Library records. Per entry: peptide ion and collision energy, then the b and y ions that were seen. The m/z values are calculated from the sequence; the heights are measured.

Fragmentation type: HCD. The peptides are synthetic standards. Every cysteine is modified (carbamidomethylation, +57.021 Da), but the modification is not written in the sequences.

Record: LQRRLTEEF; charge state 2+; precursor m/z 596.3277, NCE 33
166.086,"619" [y1]
242.150,"130" [b2]
277.680,"230" [b4^2+]
295.129,"90" [y2]
334.222,"60" [b5^2+]
384.746,"80" [b6^2+]
398.251,"80" [b3]
424.171,"30" [y3]
449.267,"669" [b7^2+]
475.756,"110" [y7^2+]
513.788,"999" [b8^2+]
539.786,"140" [y8^2+]
554.352,"60" [b4]
794.404,"170" [y6]
950.505,"30" [y7]

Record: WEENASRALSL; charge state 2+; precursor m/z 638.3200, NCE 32
132.102,"100" [y1]
219.134,"290" [y2]
316.129,"290" [b2]
332.218,"10" [y3]
437.196,"30" [b7^2+]
445.172,"70" [b3]
472.715,"70" [b8^2+]
559.356,"50" [y5]
572.773,"10" [b10^2+]
646.388,"240" [y6]
717.425,"230" [y7]
831.468,"420" [y8]
873.385,"40" [b7]
944.422,"100" [b8]
960.511,"999" [y9]
1057.506,"120" [b9]
1089.553,"430" [y10]
1144.538,"60" [b10]

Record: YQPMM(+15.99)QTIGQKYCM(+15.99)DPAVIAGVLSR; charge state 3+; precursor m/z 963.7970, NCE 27
175.119,"95" [y1]
292.129,"737" [b2]
375.235,"95" [y3]
491.806,"143" [y10^2+]
531.325,"71" [y5]
602.362,"333" [y6]
667.258,"71" [b5]
715.446,"404" [y7]
814.515,"119" [y8]
848.431,"214" [y15^2+]
885.552,"95" [y9]
896.364,"71" [b7]
940.971,"381" [y17^2+]
982.604,"785" [y10]
997.514,"214" [y18^2+]
1048.037,"71" [y19^2+]
1097.631,"119" [y11]
1112.067,"71" [y20^2+]
1185.584,"71" [y21^2+]
1299.631,"999" [y23^2+]
1567.761,"95" [y14]

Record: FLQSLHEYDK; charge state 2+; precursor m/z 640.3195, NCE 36
147.113,"859" [y1]
261.160,"430" [b2]
262.140,"190" [y2]
389.218,"160" [b3]
425.203,"460" [y3]
554.246,"490" [y4]
691.305,"719" [y5]
804.389,"380" [y6]
891.421,"999" [y7]
1019.479,"360" [y8]

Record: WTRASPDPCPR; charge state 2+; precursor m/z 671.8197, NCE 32
175.119,"10" [y1]
272.172,"20" [y2]
444.235,"20" [b3]
529.255,"999" [y4]
741.335,"10" [y6]
814.384,"749" [b7]
899.404,"20" [y8]
1071.468,"20" [b9]

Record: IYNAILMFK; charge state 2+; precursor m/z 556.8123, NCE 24
147.113,"30" [y1]
277.155,"310" [b2]
294.181,"30" [y2]
391.198,"70" [b3]
425.222,"80" [y3]
462.235,"80" [b4]
500.270,"20" [y8^2+]
538.306,"100" [y4]
651.390,"110" [y5]
722.427,"170" [y6]
819.443,"30" [b7]
836.470,"999" [y7]
999.533,"340" [y8]

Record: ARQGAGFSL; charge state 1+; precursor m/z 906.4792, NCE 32
219.134,"400" [y2]
228.146,"999" [b2]
356.204,"500" [b3]
413.226,"300" [b4]
484.263,"200" [b5]
494.261,"100" [y5]
541.284,"100" [b6]
551.282,"300" [y6]
679.341,"400" [y7]
688.353,"400" [b7]
775.385,"699" [b8]
835.442,"200" [y8]

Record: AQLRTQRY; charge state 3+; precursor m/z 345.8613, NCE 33
182.081,"130" [y1]
200.103,"120" [b2]
338.182,"110" [y2]
362.198,"100" [y5^2+]
418.741,"999" [y6^2+]
466.241,"190" [y3]
482.770,"529" [y7^2+]
567.289,"430" [y4]

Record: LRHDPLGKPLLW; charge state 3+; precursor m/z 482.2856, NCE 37
204.129,"90" [b3^2+]
205.097,"250" [y1]
261.643,"420" [b4^2+]
270.192,"150" [b2]
310.169,"120" [b5^2+]
318.181,"140" [y2]
366.711,"20" [b6^2+]
395.222,"10" [b7^2+]
407.251,"190" [b3]
459.269,"40" [b8^2+]
507.796,"70" [b9^2+]
522.278,"999" [b4]
528.318,"140" [y4]
564.338,"40" [b10^2+]
619.331,"120" [b5]
656.413,"10" [y5]
713.434,"80" [y6]
732.415,"80" [b6]
789.437,"110" [b7]
826.519,"30" [y7]
917.532,"130" [b8]
923.571,"20" [y8]

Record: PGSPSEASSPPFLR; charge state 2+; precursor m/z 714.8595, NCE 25
155.081,"182" [b2]
175.119,"91" [y1]
242.114,"545" [b3]
555.241,"182" [b6]
594.306,"999" [y11^2+]
626.278,"182" [b7]
629.377,"636" [y5]
637.822,"363" [y12^2+]
716.409,"363" [y6]
800.342,"182" [b9]
803.441,"545" [y7]
874.478,"545" [y8]
1003.521,"182" [y9]
1090.553,"182" [y10]
1187.605,"545" [y11]
1331.659,"91" [y13]

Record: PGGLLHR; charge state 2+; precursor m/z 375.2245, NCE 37
155.081,"170" [b2]
175.119,"869" [y1]
212.103,"280" [b3]
312.178,"210" [y2]
425.262,"170" [y3]
595.367,"110" [y5]
652.389,"999" [y6]